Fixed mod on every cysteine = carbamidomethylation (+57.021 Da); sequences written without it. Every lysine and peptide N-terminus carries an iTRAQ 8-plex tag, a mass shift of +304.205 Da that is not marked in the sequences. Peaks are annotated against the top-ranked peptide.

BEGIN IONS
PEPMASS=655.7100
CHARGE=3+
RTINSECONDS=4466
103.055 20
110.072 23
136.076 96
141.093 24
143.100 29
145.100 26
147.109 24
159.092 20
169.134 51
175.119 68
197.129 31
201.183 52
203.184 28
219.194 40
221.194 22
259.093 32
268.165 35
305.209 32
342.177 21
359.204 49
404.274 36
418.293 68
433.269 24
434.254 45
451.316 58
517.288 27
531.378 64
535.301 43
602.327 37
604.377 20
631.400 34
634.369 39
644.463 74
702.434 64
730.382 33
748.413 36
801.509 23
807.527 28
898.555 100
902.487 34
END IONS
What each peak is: 898.555 is y8, 175.119 is y1, 702.434 is y6, 434.254 is b1, 535.301 is b2, 634.369 is b3, 748.413 is b4, 268.165 is internal-PVA, 902.487 is b6-H2O, 631.400 is y5, 517.288 is b2-H2O, 801.509 is y7
Peptide matches:
* ETVNATFPVAIVMLR, probability 99%
Elemental formula: C82[13C]7H149N22[15N]O24S
Mass error: +0.5 ppm
Matched intensity: 34%
Backbone bonds with an ion: 9 of 14
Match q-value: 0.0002
Protein match: Deoxyribose-phosphate aldolase (DERA, Q9Y315)
Residues the ladder does not order: A5-F7, I11-L14
Apparently also in the isolation window: LLIYAASSLQSGVPSR (3+), giving 359.204 is y3, 531.378 is b2, 602.327 is y6, 644.463 is b3, 730.382 is y7, 807.527 is b4

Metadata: Organism of origin: Homo sapiens. Sample details: material: uterosacral ligament connective tissue. Enzymatic digestion was performed using trypsin. The experiment used Q Exactive as its mass spectrometer.